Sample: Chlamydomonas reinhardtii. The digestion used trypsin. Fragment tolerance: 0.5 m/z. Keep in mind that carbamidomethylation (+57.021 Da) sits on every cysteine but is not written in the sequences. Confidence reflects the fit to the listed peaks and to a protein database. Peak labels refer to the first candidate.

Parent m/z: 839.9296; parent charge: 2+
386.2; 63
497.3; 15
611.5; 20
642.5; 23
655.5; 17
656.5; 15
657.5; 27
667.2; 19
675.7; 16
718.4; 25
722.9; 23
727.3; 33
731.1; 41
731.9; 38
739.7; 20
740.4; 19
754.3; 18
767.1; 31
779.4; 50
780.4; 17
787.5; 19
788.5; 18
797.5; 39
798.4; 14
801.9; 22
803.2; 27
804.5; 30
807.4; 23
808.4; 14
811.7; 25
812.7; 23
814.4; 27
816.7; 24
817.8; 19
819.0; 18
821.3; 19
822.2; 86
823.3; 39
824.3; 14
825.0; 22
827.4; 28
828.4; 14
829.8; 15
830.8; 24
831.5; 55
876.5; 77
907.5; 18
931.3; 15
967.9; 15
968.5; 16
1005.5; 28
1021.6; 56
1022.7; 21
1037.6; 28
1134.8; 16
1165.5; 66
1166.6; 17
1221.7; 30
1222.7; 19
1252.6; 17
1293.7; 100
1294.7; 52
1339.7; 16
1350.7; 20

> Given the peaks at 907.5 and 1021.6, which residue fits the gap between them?
The residue matching the gap of 114.1 is asparagine (N), residue mass 114.0.

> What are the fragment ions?
386.2 y4; 642.5 y6 +QQ; 779.4 y7 +H; 907.5 y8 +Q; 1021.6 y9 +N; 1134.8 y10 +L; 1221.7 y11 +S; 611.5 y11^2; 1350.7 y12 +E; 1037.6 b9; 1165.5 b10 +Q; 1293.7 b11 +Q; 767.1 b14^2 +PAA; 497.3 y5-NH3; 830.8 precursor-H2O^2; 780.4 y7 M+1; 1022.7 y9 M+1; 1166.6 b10 M+1; 1222.7 y11 M+1; 1294.7 b11 M+1

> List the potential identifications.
{"SLQESLNQHQQPAAK": "99%"}

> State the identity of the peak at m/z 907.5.
The signal at m/z 907.5 is annotated y8: the last 8 residues (QHQQPAAK), charge 1+.